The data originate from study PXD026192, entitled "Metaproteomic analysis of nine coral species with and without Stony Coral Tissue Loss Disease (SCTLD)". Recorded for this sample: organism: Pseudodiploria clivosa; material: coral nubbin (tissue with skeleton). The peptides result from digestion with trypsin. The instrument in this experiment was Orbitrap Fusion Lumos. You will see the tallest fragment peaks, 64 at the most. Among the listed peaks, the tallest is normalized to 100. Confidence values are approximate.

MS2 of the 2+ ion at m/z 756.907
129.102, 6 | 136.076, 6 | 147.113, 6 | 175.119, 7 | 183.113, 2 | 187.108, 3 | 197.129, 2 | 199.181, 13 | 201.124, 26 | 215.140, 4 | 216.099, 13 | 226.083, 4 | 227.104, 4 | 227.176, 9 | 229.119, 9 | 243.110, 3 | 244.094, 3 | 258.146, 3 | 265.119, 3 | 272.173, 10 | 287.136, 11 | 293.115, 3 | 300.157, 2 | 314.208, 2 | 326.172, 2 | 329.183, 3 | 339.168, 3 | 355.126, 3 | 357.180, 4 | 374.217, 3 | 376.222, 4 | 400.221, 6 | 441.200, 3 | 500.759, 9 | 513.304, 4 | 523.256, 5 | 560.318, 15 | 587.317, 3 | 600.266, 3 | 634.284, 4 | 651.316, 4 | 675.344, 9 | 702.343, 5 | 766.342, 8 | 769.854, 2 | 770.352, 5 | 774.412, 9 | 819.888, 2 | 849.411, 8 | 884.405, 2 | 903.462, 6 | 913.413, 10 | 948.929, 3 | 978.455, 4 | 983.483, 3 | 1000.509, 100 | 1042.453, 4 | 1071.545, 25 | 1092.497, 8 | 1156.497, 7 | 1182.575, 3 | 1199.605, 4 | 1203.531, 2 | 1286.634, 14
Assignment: LLSQAPEVDTVANR
Certainty: 99%
PTMs: none
Calculated monoisotopic mass: 1511.7944 Da
Matched intensity: 65%
Cleavage: one end was not made by the enzyme
Stretches of unproven order: T10-N13
Fragment matches:
- y1, 175.119
- y5, 560.318
- y6, 675.344
- y7, 774.412
- y8, 903.462
- y9, 1000.509
- y9^2, 500.759
- y10, 1071.545
- y11, 1199.605
- y12, 1286.634
- b2, 227.176
- b3, 314.208
- b5, 513.304
- y9-NH3, 983.483
- y11-NH3, 1182.575
- a2, 199.181
- int(LS-H2O), 183.113
- int(LS), 201.124
- int(SQ), 216.099
- int(PE), 227.104
- int(EV), 229.119
- int(SQA), 287.136
- int(PEV), 326.172
- int(LSQ), 329.183
- int(LSQA), 400.221
- int(PEVD), 441.200